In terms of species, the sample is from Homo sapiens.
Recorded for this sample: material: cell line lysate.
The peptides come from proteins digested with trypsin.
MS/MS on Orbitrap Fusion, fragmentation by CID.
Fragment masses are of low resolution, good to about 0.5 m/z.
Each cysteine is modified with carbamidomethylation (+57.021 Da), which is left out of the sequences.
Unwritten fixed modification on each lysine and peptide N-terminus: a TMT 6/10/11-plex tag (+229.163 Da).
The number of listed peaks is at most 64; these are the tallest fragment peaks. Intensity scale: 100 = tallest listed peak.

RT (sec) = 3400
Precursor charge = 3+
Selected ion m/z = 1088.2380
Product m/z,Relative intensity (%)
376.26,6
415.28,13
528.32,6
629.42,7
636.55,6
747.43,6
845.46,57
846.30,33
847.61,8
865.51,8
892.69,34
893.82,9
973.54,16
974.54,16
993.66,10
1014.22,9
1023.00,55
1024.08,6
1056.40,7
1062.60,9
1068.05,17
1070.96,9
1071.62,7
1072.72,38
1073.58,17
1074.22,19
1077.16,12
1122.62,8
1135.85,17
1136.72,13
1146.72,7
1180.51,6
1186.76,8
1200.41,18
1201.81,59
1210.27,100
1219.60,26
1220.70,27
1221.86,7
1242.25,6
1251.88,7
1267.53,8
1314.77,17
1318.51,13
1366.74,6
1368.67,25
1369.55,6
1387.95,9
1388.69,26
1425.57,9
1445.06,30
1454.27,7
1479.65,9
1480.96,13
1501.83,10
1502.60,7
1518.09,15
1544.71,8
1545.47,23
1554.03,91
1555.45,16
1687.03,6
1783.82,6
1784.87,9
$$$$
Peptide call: GQLTTDQVFPYPSVLNEEQTQFLK, carrying a sodium ion in place of a proton (+21.982 Da) at an undetermined site (90%)
Source protein: Very long-chain specific acyl-CoA dehydrogenase, mitochondrial (ACADVL, P49748)
Protein positions: 80-103
Protein's organism: Homo sapiens
Matched peaks: y1 = 376.26, b2 = 415.28, b3 = 528.32, b4 = 629.42, y3 = 636.55, y4-NH3 = 747.43, b6 = 845.46, b6 M+1 = 846.30, y5-H2O = 847.61, y5 = 865.51, y13++ = 892.69, b7 = 973.54, y6 = 993.66, y15++ = 1023.00, b17++ = 1070.96, b8 = 1072.72, b8 M+1 = 1073.58, y7 = 1122.62, b18++ = 1135.85, b9 = 1219.60, y19++ = 1267.53, y21++ = 1368.67, b22++ or y9 = 1387.95, b11 = 1479.65, y12 = 1687.03, y13 = 1783.82